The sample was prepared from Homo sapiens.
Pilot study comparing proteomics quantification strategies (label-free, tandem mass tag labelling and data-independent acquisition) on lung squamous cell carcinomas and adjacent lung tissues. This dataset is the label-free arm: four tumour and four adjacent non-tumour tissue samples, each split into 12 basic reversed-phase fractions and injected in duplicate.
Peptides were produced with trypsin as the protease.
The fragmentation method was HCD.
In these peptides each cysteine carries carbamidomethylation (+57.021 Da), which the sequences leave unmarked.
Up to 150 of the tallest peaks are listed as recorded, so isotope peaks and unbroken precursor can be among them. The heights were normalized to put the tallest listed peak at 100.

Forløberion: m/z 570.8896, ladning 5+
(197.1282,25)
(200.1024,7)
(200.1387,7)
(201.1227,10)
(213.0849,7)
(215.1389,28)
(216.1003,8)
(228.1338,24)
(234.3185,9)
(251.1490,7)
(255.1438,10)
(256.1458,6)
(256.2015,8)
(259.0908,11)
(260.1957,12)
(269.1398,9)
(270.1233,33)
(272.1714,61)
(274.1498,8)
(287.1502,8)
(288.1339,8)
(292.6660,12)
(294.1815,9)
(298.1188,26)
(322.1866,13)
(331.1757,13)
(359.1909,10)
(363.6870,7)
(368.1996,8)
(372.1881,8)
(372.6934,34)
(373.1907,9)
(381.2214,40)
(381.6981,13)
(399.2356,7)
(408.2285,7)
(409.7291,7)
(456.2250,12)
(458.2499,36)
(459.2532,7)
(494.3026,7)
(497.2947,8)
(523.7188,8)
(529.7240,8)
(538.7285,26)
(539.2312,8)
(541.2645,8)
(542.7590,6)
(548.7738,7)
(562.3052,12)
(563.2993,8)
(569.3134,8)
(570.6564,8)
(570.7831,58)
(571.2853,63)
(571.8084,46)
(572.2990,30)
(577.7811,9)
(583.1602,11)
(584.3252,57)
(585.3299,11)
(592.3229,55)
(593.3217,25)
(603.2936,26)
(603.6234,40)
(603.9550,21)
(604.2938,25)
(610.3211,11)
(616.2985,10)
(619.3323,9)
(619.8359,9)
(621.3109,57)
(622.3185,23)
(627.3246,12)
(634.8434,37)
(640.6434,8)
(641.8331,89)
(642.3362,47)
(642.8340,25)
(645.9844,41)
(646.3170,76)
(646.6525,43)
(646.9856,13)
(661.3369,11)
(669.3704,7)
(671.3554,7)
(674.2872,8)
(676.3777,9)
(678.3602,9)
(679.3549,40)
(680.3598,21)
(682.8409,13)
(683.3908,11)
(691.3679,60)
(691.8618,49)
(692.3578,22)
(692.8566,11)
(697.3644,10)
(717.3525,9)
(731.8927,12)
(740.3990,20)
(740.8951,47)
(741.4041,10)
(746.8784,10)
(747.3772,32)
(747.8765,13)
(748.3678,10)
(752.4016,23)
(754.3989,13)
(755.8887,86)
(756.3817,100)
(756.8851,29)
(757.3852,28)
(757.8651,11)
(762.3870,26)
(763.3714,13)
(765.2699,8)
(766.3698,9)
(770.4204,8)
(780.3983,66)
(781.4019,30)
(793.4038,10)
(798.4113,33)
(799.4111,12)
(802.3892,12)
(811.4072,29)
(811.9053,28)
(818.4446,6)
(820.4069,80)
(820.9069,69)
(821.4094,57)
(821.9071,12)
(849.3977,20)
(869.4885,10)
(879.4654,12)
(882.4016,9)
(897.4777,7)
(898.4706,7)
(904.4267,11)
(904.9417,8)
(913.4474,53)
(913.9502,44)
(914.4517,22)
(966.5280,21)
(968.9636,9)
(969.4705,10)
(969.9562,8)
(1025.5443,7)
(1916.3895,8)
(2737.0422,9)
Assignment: EIRPNSTVQWEEVCRPWVSGHRK [confident]
Formula: C124H192N40O36S | Calculated mass: 2849.4144 Da | Precursor error: -1.0 ppm | Share of listed intensity explained: 46% | Source protein: Coagulation factor XIII A chain (F13A1, P00488) | Organism: Homo sapiens
What each peak is: 497.2947 is y4 | 584.3252 is y5 | 292.6660 is y5^2 | 683.3908 is y6 | 966.5280 is y8 | 641.8331 is y10^2 | 691.3679 is y11^2 | 755.8887 is y12^2 | 820.4069 is y13^2 | 913.4474 is y14^2 | 399.2356 is b3 | 697.3644 is b6 | 798.4113 is b7 | 897.4777 is b8 | 1025.5443 is b9 | 756.3817 is b18^3 | 746.8784 is y12-H2O^2 | 747.3772 is y12-NH3^2 | 811.4072 is y13-H2O^2 | 904.9417 is y14-NH3^2 | 968.9636 is y15-NH3^2 | 381.2214 is b3-H2O | 592.3229 is b5-H2O | 679.3549 is b6-H2O | 780.3983 is b7-H2O | 879.4654 is b8-H2O | 215.1389 is a2 | 669.3704 is a6 | 770.4204 is a7 | 869.4885 is a8 | 200.1387 is int(VQ-CO) | 201.1227 is int(TV) | 228.1338 is int(VQ) | 259.0908 is int(EE) | 585.3299 is y5 M+1 | 593.3217 is b5-H2O M+1 | 642.3362 is y10^2 M+1 | 642.8340 is y10^2 M+2 | 680.3598 is b6-H2O M+1 | 747.8765 is y12-NH3^2 M+1 | 781.4019 is b7-H2O M+1 | 799.4111 is b7 M+1 | 811.9053 is y13-H2O^2 M+1 | 820.9069 is y13^2 M+1 | 821.4094 is y13^2 M+2 | 821.9071 is y13^2 M+3 | 913.9502 is y14^2 M+1 | 914.4517 is y14^2 M+2 | 969.4705 is y15-NH3^2 M+1